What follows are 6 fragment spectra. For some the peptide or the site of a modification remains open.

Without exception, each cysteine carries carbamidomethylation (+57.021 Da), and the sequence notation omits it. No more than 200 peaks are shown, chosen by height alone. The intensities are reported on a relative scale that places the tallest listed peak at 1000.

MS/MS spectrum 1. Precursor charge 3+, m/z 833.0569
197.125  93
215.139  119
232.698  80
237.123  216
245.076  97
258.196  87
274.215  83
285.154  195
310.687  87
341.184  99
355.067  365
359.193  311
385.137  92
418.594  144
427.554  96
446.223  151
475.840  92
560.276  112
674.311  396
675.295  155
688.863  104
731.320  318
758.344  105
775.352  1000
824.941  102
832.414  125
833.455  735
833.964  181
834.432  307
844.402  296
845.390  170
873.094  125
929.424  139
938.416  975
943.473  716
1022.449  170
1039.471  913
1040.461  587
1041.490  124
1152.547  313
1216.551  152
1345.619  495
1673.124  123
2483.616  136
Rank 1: LNGTTN[+0.9840]EIVGTDEITYTNNSPDK
Chance of being right: 60%
Alternative assignments: LN[+0.9840]GTTNEIVGTDEITYTNNSPDK 35%
The doubt is over which residue is modified.
What each peak is (top candidate):
775.352	y7
938.416	y8
1039.471	y9
943.473	b9
1345.619	b13
674.311	y6
731.320	b7
1152.547	y10
359.193	y3
844.402	b8
285.154	b3
1022.449	y9-NH3
1216.551	b12
446.223	y4
215.139	internal IT
560.276	y5
758.344	y7-NH3
341.184	y3-H2O
245.076	internal N[+0.9840]E

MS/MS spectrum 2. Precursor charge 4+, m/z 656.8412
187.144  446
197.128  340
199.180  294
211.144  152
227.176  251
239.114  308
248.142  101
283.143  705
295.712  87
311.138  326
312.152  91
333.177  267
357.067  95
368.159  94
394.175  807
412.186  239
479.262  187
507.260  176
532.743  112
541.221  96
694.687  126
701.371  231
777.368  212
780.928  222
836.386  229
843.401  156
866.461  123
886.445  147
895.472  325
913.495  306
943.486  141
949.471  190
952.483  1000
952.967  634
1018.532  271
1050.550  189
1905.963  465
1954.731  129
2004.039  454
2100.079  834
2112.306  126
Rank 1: FYTIPVN[+0.9840]GGNATEIKDTKDILADK
Chance of being right: 75%
Alternative assignments: FYTIPVNGGN[+0.9840]ATEIKDTKDILADK 10%
The doubt is over which residue is modified.
Protein match: Peptidase S9, prolyl oligopeptidase active site domain protein (Fjoh_0636, A5FM97)
Organism: Flavobacterium johnsoniae
What each peak is (top candidate):
952.483	y18^2+
2100.079	y20
394.175	b3-H2O
283.143	a2
197.128	internal PV
311.138	b2
199.180	internal IL-CO
1018.532	y9
333.177	y3
227.176	internal IL
412.186	b3
780.928	y14^2+
1050.550	y20^2+
507.260	b4-H2O
211.144	internal IP
943.486	y18-H2O^2+
866.461	y16^2+
312.152	internal PVN[+0.9840]

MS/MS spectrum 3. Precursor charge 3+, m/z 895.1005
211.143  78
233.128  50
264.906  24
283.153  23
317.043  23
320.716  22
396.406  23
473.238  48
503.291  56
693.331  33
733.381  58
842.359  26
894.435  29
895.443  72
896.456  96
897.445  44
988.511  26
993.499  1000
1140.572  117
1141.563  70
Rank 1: ASPFLDVN[+0.9840]GVEGDQLFPYTEGVATR
Chance of being right: 55%
What each peak is:
993.499	y9
1140.572	y10
733.381	y7
503.291	y5
473.238	internal PFLD

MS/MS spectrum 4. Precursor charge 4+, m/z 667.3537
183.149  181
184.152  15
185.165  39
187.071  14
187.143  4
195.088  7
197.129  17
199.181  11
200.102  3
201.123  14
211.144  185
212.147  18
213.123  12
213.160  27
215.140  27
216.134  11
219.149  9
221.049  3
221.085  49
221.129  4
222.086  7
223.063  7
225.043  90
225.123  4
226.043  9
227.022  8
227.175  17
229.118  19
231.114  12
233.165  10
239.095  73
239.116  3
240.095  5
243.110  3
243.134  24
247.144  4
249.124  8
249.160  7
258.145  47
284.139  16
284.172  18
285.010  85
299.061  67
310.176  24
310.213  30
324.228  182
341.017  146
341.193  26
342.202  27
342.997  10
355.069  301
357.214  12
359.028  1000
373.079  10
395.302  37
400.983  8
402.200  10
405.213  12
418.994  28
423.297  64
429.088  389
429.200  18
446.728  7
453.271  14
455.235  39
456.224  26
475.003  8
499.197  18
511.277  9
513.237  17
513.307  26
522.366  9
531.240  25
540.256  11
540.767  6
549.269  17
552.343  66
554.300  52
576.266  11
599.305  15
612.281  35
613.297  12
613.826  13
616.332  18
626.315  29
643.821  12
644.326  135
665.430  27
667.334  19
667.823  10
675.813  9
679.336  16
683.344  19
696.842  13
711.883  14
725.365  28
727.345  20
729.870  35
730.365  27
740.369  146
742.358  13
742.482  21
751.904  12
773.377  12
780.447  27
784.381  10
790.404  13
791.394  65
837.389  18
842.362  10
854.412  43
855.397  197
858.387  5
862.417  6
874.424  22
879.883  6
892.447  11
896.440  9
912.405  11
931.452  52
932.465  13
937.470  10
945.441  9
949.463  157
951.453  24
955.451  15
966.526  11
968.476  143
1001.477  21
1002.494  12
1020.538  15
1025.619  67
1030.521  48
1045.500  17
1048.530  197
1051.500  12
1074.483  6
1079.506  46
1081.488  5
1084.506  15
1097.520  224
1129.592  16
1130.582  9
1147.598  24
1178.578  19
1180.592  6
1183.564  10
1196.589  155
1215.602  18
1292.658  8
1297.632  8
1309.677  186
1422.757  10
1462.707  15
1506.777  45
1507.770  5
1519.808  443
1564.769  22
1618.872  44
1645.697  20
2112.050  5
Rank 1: unassigned

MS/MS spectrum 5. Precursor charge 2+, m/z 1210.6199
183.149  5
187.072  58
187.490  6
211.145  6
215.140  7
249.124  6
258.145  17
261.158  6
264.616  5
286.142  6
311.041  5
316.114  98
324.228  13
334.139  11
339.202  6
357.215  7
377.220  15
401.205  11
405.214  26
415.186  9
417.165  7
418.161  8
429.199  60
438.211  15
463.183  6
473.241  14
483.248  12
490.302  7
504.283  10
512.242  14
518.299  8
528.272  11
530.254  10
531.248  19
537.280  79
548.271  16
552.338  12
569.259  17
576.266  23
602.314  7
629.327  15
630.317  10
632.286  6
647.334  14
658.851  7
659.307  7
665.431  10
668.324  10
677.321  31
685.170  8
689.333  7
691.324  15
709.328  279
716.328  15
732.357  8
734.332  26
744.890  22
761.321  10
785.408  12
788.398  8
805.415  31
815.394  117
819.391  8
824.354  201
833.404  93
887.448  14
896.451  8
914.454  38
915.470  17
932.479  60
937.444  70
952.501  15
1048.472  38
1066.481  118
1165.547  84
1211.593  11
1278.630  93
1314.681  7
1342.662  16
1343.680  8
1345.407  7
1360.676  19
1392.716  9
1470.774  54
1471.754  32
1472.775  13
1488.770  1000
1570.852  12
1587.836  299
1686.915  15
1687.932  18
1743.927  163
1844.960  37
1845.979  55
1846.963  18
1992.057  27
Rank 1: GEELFTGVVPILVELDGDVN[-17.0265]GHK
Chance of being right: 70%
What each peak is:
1488.770	y14
1587.836	y15
709.328	y7
824.354	y8
1743.927	y17
1066.481	y10
815.394	b8-H2O
316.114	b3
1278.630	y12
833.404	b8
1165.547	y11
537.280	y5
937.444	y9
429.199	b4
932.479	b9
187.072	b2
1845.979	y18 isotope
1470.774	y14-H2O
1048.472	y10-H2O
914.454	b9-H2O
1844.960	y18
1471.754	y14-NH3
677.321	b6
805.415	a8
1992.057	y19
405.214	internal FTGV
734.332	b7
576.266	b5
744.890	y14^2+
1687.932	y16 isotope
258.145	internal TGV
548.271	a5
438.211	y4
691.324	y7-H2O
716.328	b7-H2O
1686.915	y16
324.228	internal PIL
552.338	internal PILVE
785.408	y15-H2O^2+
401.205	a4
415.186	internal ELDG
659.307	b6-H2O
357.215	internal TGVV
211.145	internal PI
249.124	internal FT
261.158	internal LF
286.142	internal LDG
183.149	internal PI-CO

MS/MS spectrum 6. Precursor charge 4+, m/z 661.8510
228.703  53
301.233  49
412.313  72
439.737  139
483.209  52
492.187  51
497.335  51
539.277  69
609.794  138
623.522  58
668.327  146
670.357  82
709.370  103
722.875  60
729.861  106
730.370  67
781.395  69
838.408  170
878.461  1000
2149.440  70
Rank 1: AN[+0.9840]GQTVLAEGEKINQVLPLEGFSTK
Chance of being right: 45%
Alternative assignments: ANGQTVLAEGEKIN[+0.9840]QVLPLEGFSTK 10%
What each peak is (top candidate):
878.461	y8
668.327	y6
439.737	y8^2+
539.277	y5
781.395	y7

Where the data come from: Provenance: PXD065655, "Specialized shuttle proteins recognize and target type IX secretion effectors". Sample source (organism): Flavobacterium johnsoniae. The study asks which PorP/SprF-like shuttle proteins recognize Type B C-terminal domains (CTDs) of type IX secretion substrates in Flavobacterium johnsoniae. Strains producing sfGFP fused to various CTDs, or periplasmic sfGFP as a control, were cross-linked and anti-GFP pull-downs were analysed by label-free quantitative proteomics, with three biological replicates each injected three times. The digesting enzyme was trypsin. The instrument used was Q Exactive Plus. Fragment peaks have been charge-reduced to 1+ wherever their charge could be determined.